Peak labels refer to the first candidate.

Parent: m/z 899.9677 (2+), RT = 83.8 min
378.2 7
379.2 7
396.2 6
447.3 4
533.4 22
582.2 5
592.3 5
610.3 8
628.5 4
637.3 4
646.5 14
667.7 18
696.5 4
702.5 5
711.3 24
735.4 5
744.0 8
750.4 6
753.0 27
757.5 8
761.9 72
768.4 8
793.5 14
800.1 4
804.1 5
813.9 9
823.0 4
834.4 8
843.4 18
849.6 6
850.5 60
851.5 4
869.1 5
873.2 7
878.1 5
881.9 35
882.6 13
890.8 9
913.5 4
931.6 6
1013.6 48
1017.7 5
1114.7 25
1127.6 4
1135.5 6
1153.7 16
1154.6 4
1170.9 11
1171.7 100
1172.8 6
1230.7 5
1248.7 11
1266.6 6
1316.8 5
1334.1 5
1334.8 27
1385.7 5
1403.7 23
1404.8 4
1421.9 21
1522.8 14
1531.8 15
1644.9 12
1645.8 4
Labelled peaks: 396.2 y3 +QIK(+8); 533.4 y4 +H; 646.5 y5 +L; 793.5 y6 +F; 850.5 y7 +G; 1013.6 y8 +Y; 1114.7 y9 +T; 1171.7 y10 +G; 1334.8 y11 +Y; 1421.9 y12 +S; 711.3 y12++; 1522.8 y13 +T; 761.9 y13++; 843.4 y14++ +Y; 378.2 b3 +LYT; 1266.6 b11; 1403.7 b12 +H; 1531.8 b13 +Q; 1644.9 b14 +I; 823.0 b14++; 379.2 y3-NH3; 1316.8 y11-H2O; 753.0 y13-H2O++; 447.3 b4-H2O; 610.3 b5-H2O; 768.4 b7-H2O; 931.6 b8-H2O; 1248.7 b11-H2O; 1385.7 b12-H2O; 1153.7 y10-H2O or b10; 890.8 precursor-H2O++; 851.5 y7 isotope; 1172.8 y10 isotope; 1645.8 b14 isotope
Leading candidate: LYTSYGTYGFLHQIK(+8) [high]
Monoisotopic mass: 1797.9181 Da
Precursor error: +1.5 ppm
Backbone bonds with an ion: 14 of 14
Protein's organism: Staphylococcus aureus
Measured neutral mass: 1797.921 Da

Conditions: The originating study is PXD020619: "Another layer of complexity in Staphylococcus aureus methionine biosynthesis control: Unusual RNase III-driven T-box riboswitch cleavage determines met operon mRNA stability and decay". Organism: Staphylococcus aureus subsp. aureus str. Newman. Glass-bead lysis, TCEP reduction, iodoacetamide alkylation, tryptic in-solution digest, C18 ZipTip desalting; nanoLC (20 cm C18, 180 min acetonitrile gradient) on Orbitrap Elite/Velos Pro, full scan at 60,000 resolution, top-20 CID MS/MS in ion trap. Proteolysis was carried out with trypsin. MS/MS fragmentation: CID. MS2 resolution: low (0.5 m/z tolerance).